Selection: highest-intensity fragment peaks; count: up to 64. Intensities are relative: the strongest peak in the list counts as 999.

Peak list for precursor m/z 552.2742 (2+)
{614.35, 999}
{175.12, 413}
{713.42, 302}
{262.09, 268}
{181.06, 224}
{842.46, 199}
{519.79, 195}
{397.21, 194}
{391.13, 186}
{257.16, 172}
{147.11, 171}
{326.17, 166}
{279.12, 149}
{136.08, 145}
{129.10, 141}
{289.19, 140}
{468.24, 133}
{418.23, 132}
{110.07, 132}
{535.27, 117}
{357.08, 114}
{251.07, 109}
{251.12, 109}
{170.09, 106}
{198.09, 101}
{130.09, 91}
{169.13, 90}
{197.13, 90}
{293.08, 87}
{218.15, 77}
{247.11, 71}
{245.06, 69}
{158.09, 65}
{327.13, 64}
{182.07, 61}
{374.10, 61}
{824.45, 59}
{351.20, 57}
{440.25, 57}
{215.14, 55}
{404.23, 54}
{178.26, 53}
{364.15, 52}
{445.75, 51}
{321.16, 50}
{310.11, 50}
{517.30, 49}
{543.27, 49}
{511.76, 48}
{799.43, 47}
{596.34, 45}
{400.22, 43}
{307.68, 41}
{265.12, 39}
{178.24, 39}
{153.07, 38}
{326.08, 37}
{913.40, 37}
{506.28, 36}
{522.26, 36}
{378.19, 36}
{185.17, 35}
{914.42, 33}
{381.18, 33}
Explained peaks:
- 614.35: y(6)
- 713.42: y(7)
- 262.09: b(2)
- 842.46: y(8)
- 397.21: PVEA internal
- 391.13: b(3)
- 147.11: y(1)
- 326.17: EVP internal
- 129.10: y(1)-H2O
- 289.19: y(3)
- 468.24: PVEAA internal
- 418.23: y(4)
- 198.09: b(2)-CH4SO
- 130.09: y(1)-NH3
- 169.13: VP-CO internal
- 197.13: VP internal
- 218.15: y(2)
- 245.06: b(2)-NH3
- 327.13: b(3)-CH4SO
- 374.10: b(3)-NH3
- 824.45: y(8)-H2O
- 517.30: y(5)
- 543.27: p-H2O^2
- 596.34: y(6)-H2O
- 400.22: y(4)-H2O
- 307.68: y(6)^2
Proposed sequence: NM(ox)EVPVEAAK
Estimated confidence: confident, 99%
Alternative assignments: nothing close
Modifications: oxidation on M2; Elemental formula: C46H78N12O17S; Explained intensity: 55%; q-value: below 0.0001; Measured neutral mass: 1102.534 Da; Residues whose order the peaks leave open: N1-M2

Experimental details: The analysed material came from Moorella thermoacetica ATCC 39073. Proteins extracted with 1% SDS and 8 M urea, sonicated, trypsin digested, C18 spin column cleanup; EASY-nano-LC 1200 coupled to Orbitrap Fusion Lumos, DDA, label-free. Recorded for this sample: strain: ATCC 39073. Protease: trypsin. Instrument = Orbitrap Fusion Lumos; fragmentation = HCD.